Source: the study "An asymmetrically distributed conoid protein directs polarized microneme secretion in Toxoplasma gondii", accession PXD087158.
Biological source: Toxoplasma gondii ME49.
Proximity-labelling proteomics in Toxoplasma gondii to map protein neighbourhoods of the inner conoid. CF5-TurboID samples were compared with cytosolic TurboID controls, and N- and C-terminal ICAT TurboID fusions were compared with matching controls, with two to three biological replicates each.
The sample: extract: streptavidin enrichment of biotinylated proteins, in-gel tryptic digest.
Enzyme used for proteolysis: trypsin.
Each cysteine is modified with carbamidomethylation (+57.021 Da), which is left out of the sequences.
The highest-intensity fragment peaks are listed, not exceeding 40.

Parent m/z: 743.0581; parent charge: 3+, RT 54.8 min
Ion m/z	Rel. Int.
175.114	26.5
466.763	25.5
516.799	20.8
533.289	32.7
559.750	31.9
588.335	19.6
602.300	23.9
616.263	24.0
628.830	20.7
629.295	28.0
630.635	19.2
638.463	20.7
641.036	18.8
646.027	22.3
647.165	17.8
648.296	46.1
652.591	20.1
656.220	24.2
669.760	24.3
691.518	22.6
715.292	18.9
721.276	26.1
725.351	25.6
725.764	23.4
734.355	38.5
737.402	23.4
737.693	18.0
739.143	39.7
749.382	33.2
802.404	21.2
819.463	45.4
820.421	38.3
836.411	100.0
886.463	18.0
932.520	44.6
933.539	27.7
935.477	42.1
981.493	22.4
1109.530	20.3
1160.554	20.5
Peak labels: 749.382: y7 | 836.411: y8 +S | 935.477: y9 +V | 932.520: b9 | 466.763: b9^2
Call: LHGPVVSEIVSSSVSTDSLASR (tentative)